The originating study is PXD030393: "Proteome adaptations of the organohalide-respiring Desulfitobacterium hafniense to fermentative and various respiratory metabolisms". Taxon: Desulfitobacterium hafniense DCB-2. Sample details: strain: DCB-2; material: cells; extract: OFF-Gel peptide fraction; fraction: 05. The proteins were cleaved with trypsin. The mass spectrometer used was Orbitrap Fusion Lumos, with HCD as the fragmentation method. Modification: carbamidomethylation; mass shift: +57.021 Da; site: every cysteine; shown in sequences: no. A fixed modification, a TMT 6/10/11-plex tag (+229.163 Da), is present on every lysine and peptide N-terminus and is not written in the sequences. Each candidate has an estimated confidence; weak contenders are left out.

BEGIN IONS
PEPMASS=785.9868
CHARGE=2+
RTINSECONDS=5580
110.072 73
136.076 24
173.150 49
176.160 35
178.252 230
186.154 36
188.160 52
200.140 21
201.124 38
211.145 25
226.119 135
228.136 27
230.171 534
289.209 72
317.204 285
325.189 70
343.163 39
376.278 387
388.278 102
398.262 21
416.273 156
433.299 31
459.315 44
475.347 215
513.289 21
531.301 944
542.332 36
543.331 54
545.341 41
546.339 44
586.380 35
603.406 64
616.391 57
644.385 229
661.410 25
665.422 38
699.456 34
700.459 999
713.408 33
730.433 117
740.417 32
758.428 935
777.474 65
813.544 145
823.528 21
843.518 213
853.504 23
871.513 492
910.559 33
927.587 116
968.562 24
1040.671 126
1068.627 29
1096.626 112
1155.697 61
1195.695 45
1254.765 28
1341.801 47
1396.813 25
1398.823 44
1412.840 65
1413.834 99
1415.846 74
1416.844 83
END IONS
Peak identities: {"int(IN-CO)": 200.140, "int(LP)": 211.145, "int(PQ)": 226.119, "int(IN)": 228.136, "intact tag": 230.171, "a1": 289.209, "b1": 317.204, "int(NLP)": 325.189, "int(DIN)": 343.163, "y1": 376.278, "a2": 388.278, "b2-H2O": 398.262, "b2": 416.273, "y2": 475.347, "b3-H2O": 513.289, "b3": 531.301, "y3-NH3": 586.380, "y3": 603.406, "a4": 616.391, "b4": 644.385, "y4": 700.459, "a5": 730.433, "b5-H2O": 740.417, "b5": 758.428, "p-NH3++": 777.474, "y5": 813.544, "a6": 843.518, "b6-H2O": 853.504, "b6": 871.513, "y6-NH3": 910.559, "y6": 927.587, "b7": 968.562, "y7": 1040.671, "a8": 1068.627, "b8": 1096.626, "y8": 1155.697, "b9": 1195.695, "y9": 1254.765}
Hits: {"SVDINLPQVK": "99%"}
Modified residues: only the fixed ones
Bonds covered: 9 of 9
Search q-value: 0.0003
Protein match: Formiminotransferase-cyclodeaminase (Dhaf_3495, B8FQ52)
Residues: 168-177
Organism: Desulfitobacterium hafniense
Cleavage: one end was not made by the enzyme
Order not shown by the fragments: none